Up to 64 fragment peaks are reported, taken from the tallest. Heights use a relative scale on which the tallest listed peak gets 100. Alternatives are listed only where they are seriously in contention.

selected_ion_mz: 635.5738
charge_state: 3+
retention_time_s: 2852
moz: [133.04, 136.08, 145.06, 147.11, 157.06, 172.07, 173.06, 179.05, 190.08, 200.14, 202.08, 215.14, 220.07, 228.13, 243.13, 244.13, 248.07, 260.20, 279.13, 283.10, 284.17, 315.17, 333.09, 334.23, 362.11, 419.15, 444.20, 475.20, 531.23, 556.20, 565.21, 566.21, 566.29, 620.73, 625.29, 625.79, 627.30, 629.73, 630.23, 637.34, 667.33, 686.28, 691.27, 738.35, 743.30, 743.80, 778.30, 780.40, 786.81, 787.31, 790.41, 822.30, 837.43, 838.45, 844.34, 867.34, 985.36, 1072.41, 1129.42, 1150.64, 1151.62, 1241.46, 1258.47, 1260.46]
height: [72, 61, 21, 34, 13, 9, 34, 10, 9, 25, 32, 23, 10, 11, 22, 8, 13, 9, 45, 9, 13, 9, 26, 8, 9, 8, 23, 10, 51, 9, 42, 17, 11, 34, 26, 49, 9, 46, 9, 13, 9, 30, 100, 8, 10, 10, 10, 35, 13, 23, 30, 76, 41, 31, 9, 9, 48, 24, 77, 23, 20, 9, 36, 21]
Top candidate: GDC(+57.02)SNLEGSYMC(+57.02)SC(+57.02)HK (confidence 99%)
Molecular formula: C73H113N23O29S4; Precursor mass error: +2.0 ppm; Backbone bonds with an ion: 14 of 15; Taxon: Homo sapiens; Neutral mass: 1903.700 Da; Order not shown by the fragments: G1-D2
Matched peaks: 133.04 -> Imm-C(cam) | 136.08 -> Imm-Y | 145.06 -> a2 | 147.11 -> y1 | 173.06 -> b2 | 200.14 -> internal-NL-CO | 202.08 -> internal-SN | 215.14 -> internal-LE-CO | 220.07 -> internal-C(+57.02)S-CO | 228.13 -> internal-NL | 243.13 -> internal-LE | 248.07 -> internal-C(+57.02)S | 284.17 -> y2 | 315.17 -> internal-SNL | 333.09 -> b3 | 362.11 -> internal-C(+57.02)SN | 444.20 -> y3 | 475.20 -> internal-C(+57.02)SNL | 531.23 -> y4 | 556.20 -> y9-H2O(2+) | 565.21 -> y9(2+) | 620.73 -> y10-H2O(2+) | 629.73 -> y10(2+) | 630.23 -> b6-NH3 | 686.28 -> y11(2+) | 691.27 -> y5 | 743.30 -> y12(2+) | 743.80 -> y12(2+) 13C | 778.30 -> y13-NH3(2+) | 786.81 -> y13(2+) | 787.31 -> y13(2+) 13C | 822.30 -> y6 | 985.36 -> y7 | 1072.41 -> y8 | 1129.42 -> y9 | 1258.47 -> y10

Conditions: The biological source of the sample is Homo sapiens. Recorded for this sample: material: peripheral blood mononuclear cell nuclear extract; treatment: none (nuclear proteome); extract: nuclear extract, FASP digest; method: label-free, SAX fractionation; fraction: SAX pH 6. Precursor fragmentation: HCD.